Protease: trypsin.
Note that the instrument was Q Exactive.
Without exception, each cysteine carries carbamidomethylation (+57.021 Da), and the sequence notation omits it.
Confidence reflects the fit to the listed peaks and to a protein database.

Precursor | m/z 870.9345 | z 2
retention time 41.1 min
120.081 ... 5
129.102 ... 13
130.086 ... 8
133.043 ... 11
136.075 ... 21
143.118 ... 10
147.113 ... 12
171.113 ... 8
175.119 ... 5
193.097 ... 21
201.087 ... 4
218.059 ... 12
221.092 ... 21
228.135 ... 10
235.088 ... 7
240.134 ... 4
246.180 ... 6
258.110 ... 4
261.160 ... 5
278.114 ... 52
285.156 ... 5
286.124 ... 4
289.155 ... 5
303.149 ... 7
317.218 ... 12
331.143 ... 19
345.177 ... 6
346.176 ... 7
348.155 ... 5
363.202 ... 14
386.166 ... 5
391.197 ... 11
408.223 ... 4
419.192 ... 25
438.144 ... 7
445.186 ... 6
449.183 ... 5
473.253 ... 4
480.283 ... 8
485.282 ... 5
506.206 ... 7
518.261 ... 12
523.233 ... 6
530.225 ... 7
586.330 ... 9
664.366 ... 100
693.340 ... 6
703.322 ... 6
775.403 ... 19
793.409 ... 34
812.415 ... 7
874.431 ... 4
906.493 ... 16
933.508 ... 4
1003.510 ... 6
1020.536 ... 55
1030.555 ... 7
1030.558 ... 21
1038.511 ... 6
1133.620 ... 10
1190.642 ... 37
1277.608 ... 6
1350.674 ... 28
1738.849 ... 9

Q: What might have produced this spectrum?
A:
1. GYGLCGINIEPSYAVK: very high

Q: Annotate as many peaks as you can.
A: 664.37 y6, 1020.54 y9, 278.11 b3, 1190.64 y11, 793.41 y7, 1350.67 y12, 419.19 PSYA internal, 136.08 Imm-Y, 221.09 b2, 193.10 a2, 331.14 GLC internal, 775.40 y7-H2O, 906.49 y8, 363.20 a4, 129.10 y1-H2O, 518.26 PSYAV internal, 147.11 y1, 218.06 CG internal, 317.22 y3, 133.04 Imm-C(cam), 391.20 b4, 1133.62 y10, 143.12 GL-CO internal, 228.14 IN internal, 480.28 y4, 130.09 y1-NH3, 171.11 GL internal, 246.18 y2, 445.19 CGIN internal, 1003.51 y9-NH3, 703.32 b7-H2O, 285.16 GIN internal, 348.16 PSY internal

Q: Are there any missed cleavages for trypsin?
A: None present.

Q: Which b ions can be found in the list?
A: b2, b3 and b4.

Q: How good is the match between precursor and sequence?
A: Calculated m/z 870.9349 implies an error of -0.5 ppm.

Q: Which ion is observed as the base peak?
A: It is y6 at m/z 664.366: the last 6 residues (PSYAVK), charge 1+.